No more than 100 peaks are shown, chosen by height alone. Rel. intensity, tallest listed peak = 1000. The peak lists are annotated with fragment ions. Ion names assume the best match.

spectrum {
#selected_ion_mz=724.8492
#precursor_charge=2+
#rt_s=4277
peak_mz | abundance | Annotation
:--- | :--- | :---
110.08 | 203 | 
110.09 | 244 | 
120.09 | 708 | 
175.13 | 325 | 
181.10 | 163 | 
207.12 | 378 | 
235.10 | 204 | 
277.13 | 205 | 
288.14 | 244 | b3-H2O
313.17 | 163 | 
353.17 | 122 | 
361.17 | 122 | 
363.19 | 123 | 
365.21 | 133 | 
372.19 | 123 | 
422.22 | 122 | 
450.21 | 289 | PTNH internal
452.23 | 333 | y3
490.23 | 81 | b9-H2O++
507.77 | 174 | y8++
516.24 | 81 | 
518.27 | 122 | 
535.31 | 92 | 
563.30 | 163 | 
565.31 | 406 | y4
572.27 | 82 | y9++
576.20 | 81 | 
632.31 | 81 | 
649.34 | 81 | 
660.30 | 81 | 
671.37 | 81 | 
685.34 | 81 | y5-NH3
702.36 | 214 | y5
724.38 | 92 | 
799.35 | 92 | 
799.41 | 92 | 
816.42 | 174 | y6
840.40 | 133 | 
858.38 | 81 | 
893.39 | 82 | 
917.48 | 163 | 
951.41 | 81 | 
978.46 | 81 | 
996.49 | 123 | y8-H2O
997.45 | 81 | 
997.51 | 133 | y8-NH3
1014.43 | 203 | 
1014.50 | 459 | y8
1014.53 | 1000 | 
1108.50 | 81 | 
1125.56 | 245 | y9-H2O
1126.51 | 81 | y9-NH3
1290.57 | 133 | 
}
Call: ASFEPTNHINYR
ID confidence: firm
Modified residues: none; Monoisotopic mass: 1447.6844 Da; Intensity explained: 32%; Cleavages seen: 6 of 11; Measured neutral mass: 1447.684 Da; Residues the ladder does not order: A1-F3, P5-T6, N10-R12

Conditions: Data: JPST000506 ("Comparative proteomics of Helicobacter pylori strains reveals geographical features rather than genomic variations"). Recorded for this sample: organism: Helicobacter pylori. The peptides come from proteins digested with trypsin.